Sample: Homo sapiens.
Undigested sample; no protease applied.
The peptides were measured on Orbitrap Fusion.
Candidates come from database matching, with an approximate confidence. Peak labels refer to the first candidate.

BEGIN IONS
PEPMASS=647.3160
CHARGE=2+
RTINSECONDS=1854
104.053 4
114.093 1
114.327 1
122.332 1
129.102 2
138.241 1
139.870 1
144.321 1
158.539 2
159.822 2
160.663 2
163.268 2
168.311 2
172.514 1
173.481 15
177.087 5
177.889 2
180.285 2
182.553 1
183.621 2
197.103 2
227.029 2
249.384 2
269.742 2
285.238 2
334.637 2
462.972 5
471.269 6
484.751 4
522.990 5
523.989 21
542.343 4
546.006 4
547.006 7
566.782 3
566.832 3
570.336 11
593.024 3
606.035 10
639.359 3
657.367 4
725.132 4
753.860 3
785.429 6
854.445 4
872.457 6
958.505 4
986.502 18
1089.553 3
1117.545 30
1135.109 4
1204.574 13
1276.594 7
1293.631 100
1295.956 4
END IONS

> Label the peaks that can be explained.
104.053 -> imm(M); 177.087 -> y(2); 471.269 -> b(4); 484.751 -> b(9)-H2O^2; 542.343 -> a(5); 570.336 -> b(5); 639.359 -> b(6)-H2O; 657.367 -> b(6); 785.429 -> b(7); 854.445 -> b(8)-H2O; 872.457 -> b(8); 958.505 -> a(9); 986.502 -> b(9); 1089.553 -> a(10); 1117.545 -> b(10); 1204.574 -> b(11); 1293.631 -> prec

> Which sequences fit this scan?
RLSNVSQSNMSA
Conf.: confident, 99%
Lower-ranked matches: none

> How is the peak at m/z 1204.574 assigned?
The ion observed at m/z 1204.574 is b(11). It represents the first 11 residues (RLSNVSQSNMS), charge 1+.

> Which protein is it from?
PAN2-PAN3 deadenylation complex subunit PAN3 (PAN3, Q58A45), residues 302 to 313.